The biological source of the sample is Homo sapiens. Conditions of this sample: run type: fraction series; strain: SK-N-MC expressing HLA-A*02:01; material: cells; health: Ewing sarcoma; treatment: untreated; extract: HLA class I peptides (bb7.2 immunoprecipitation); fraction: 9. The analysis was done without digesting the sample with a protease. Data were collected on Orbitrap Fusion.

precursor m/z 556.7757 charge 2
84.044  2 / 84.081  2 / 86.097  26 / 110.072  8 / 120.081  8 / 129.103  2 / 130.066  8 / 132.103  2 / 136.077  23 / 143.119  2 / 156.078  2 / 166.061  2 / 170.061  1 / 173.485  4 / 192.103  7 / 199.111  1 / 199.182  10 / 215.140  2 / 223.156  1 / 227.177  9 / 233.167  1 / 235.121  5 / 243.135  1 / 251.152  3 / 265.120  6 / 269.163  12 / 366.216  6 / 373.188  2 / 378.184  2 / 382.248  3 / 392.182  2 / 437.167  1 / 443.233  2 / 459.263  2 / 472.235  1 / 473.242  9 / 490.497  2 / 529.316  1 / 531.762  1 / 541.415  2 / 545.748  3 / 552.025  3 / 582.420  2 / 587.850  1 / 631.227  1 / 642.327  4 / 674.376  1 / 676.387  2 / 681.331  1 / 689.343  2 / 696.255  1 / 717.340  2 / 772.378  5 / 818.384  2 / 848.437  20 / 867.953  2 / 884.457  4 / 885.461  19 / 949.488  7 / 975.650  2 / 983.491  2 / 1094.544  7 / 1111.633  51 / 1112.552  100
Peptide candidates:
  YTGDFFLHI (confidence 0.99)
Mods: none
Formula: C55H73N11O14
Calculated mass: 1111.5338 Da
Explained intensity: 52%
Cleavages seen: 7 of 8
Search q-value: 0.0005
Source protein: Trafficking protein particle complex subunit 9 (TRAPPC9, Q96Q05)
Position in protein: 1110-1118
Observed mass: 1111.537 Da
Fragment matches:
84.044  2 (?) / 84.081  2 (?) / 86.097  26 (imm. L/I) / 110.072  8 (imm. H) / 120.081  8 (imm. F) / 129.103  2 (?) / 130.066  8 (?) / 132.103  2 (y1) / 136.077  23 (imm. Y) / 143.119  2 (?) / 156.078  2 (?) / 166.061  2 (?) / 170.061  1 (?) / 173.485  4 (?) / 192.103  7 (?) / 199.111  1 (?) / 199.182  10 (?) / 215.140  2 (?) / 223.156  1 (?) / 227.177  9 (?) / 233.167  1 (?) / 235.121  5 (?) / 243.135  1 (?) / 251.152  3 (y2-H2O) / 265.120  6 (b2) / 269.163  12 (y2) / 366.216  6 (?) / 373.188  2 (?) / 378.184  2 (?) / 382.248  3 (y3) / 392.182  2 (?) / 437.167  1 (b4) / 443.233  2 (?) / 459.263  2 (?) / 472.235  1 (?) / 473.242  9 (?) / 490.497  2 (?) / 529.316  1 (y4) / 531.762  1 (?) / 541.415  2 (?) / 545.748  3 (?) / 552.025  3 (?) / 582.420  2 (?) / 587.850  1 (?) / 631.227  1 (?) / 642.327  4 (?) / 674.376  1 (?) / 676.387  2 (y5) / 681.331  1 (?) / 689.343  2 (?) / 696.255  1 (?) / 717.340  2 (?) / 772.378  5 (?) / 818.384  2 (?) / 848.437  20 (y7) / 867.953  2 (?) / 884.457  4 (?) / 885.461  19 (?) / 949.488  7 (y8) / 975.650  2 (?) / 983.491  2 (?) / 1094.544  7 (?) / 1111.633  51 (?) / 1112.552  100 (p)